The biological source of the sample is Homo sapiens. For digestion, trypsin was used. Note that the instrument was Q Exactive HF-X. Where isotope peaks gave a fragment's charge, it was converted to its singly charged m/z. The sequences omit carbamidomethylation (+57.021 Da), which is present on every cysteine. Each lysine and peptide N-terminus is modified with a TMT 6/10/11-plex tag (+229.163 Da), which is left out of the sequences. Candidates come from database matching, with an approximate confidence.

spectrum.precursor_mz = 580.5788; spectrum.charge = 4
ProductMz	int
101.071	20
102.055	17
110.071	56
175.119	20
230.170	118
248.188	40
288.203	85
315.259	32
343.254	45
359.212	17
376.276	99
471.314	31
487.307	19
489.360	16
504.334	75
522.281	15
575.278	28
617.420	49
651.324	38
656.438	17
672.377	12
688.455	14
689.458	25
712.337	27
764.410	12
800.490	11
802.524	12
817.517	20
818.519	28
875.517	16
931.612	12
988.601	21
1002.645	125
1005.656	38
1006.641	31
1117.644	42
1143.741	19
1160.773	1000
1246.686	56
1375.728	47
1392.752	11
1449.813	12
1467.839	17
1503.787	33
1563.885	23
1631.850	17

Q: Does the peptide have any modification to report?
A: No, none to report.

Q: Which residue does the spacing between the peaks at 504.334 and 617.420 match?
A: The match is leucine or isoleucine (L/I): gap 113.086, residue mass 113.084.

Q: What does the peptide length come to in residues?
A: Residues: 13.

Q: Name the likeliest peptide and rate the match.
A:
#1 CKQLEEEQQALQK | almost certain

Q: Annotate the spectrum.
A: 376.276 is y1, 504.334 is y2, 617.420 is y3, 688.455 is y4, 875.517 is b3, 988.601 is b4, 1117.644 is b5, 1246.686 is b6, 1375.728 is b7, 1503.787 is b8, 1631.850 is b9, 487.307 is y2-NH3, 101.071 is immonium Q, 102.055 is immonium E, 230.170 is cleaved tag

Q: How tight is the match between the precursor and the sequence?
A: m/z calculated: 580.5791. Resulting error: -0.5 ppm.

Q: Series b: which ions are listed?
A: b3, b4, b5, b6, b7, b8 and b9.

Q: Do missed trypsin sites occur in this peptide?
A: The chain stayed uncut after K2, which makes 1.